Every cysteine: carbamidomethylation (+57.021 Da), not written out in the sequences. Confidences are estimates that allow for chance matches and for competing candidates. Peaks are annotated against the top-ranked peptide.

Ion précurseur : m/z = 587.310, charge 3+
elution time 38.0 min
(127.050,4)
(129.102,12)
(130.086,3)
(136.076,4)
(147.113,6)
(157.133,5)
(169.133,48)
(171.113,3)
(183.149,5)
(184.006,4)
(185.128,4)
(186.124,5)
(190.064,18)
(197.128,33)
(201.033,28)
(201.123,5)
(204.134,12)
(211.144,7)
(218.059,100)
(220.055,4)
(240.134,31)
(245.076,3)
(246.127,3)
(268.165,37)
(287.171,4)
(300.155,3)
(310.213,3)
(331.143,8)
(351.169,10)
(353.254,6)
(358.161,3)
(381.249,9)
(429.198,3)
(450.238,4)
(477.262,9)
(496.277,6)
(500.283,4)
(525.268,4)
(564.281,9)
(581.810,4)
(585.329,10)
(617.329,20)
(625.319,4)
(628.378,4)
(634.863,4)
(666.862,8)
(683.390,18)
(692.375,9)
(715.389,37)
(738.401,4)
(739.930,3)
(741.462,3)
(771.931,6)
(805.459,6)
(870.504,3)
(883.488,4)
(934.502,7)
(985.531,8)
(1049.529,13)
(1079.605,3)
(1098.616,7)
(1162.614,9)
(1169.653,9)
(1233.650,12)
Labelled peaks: y(1) = 147.113, y(2) = 204.134, y(3) = 351.169, y(4) = 450.238, y(5) = 564.281, y(6) = 692.375, y(7) = 805.459, y(8) = 934.502, y(9) = 1049.529, y(9)++ = 525.268, y(10) = 1162.614, y(10)++ = 581.810, y(11) = 1233.650, y(11)++ = 617.329, y(12)++ = 666.862, y(13)++ = 715.389, y(13)+++ = 477.262, y(14)++ = 771.931, b(2) = 218.059, b(3) = 331.143, y(1)-H2O = 129.102, y(1)-NH3 = 130.086, y(2)-H2O = 186.124, y(3)-CH4SO = 287.171, y(5)-CH4SO = 500.283, y(6)-CH4SO = 628.378, y(7)-CH4SO = 741.462, y(8)-CH4SO = 870.504, y(9)-CH4SO = 985.531, y(10)-CH4SO = 1098.616, y(11)-CH4SO = 1169.653, y(11)-CH4SO++ = 585.329, y(12)-CH4SO++ = 634.863, y(13)-CH4SO++ = 683.390, y(14)-CH4SO++ = 739.930, a(2) = 190.064, AL-CO internal = 157.133, PV-CO internal = 169.133, VA internal = 171.113, LP-CO internal = 183.149, AL internal = 185.128, PV internal = 197.128, LP internal = 211.144, DE internal = 245.076, PVA internal = 268.165, ALD internal = 300.155, LPV internal = 310.213, LDE internal = 358.161, LPVA internal = 381.249, ALDE internal = 429.198, PVALD internal = 496.277, PVALDE internal = 625.319
Sequences that fit:
* GCLPVALDELKNVM[+15.9949]GK 0.99
Elemental formula: C75H130N20O24S2
Calculated monoisotopic mass: 1758.9008 Da
Intensity explained: 85%
From protein: Aldehyde-alcohol dehydrogenase (Cthe_0423, A3DCI2)
Protein positions: 471-486
Organism: Acetivibrio thermocellus
Neutral mass: 1758.908 Da

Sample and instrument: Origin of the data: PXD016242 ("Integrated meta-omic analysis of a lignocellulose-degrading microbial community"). Sample details: organism: SEM1b microbial consortium (Ruminiclostridium thermocellum, Coprothermobacter proteolyticus, Methanothermobacter thermautotrophicus and others); material: cells from culture; medium: spruce cellulose medium; time: 23 h. Proteins were digested with trypsin. The measurements used Q Exactive as the mass spectrometer and HCD for fragmentation.